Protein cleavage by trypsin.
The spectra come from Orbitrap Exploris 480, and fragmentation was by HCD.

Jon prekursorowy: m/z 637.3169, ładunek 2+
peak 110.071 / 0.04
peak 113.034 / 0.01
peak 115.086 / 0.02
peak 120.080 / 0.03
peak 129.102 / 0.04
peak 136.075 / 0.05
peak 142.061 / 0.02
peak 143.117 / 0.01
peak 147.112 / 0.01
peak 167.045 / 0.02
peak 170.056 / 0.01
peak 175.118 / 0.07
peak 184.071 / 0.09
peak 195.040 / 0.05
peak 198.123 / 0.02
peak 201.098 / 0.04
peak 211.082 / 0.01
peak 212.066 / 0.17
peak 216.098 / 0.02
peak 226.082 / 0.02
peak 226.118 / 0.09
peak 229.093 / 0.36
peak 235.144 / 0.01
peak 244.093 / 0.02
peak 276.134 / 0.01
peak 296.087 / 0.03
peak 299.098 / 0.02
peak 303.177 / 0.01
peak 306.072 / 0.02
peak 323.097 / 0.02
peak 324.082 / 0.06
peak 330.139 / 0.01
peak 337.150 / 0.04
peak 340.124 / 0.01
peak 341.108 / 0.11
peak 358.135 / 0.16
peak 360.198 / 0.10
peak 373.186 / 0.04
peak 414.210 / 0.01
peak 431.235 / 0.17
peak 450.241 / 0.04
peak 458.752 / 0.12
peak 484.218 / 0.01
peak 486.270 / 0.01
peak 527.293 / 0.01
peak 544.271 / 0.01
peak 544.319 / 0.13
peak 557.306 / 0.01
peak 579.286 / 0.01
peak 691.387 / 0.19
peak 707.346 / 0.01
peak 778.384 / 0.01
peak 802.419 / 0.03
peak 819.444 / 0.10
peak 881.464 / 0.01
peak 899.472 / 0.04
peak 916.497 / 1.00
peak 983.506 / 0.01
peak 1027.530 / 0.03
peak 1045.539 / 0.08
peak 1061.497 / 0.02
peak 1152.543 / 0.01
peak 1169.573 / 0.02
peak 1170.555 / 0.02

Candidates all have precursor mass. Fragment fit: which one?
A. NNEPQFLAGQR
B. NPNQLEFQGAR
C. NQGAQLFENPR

Choice A (NNEPQFLAGQR).

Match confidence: 99%
Peak annotations: immonium F = 120.08 | y(1) = 175.12 | int(PQ-CO) = 198.12 | a(2) = 201.10 | b(2)-H2O = 211.08 | b(2)-NH3 = 212.07 | int(NE-CO) = 216.10 | int(NE-H2O) = 226.08 | int(PQ) = 226.12 | b(2) = 229.09 | int(NE) = 244.09 | int(QF) = 276.13 | y(2) = 303.18 | a(3) = 330.14 | b(3)-H2O = 340.12 | b(3)-NH3 = 341.11 | b(3) = 358.14 | y(3) = 360.20 | int(PQF) = 373.19 | y(4)-NH3 = 414.21 | y(4) = 431.24 | y(8)-NH3++ = 450.24 | y(8)++ = 458.75 | int(PQFL) = 486.27 | y(5)-NH3 = 527.29 | y(5) = 544.32 | int(PQFLA) = 557.31 | y(6) = 691.39 | y(7)-NH3 = 802.42 | y(7) = 819.44 | y(8)-NH3 = 899.47 | y(8) = 916.50 | y(9)-H2O = 1027.53 | y(9) = 1045.54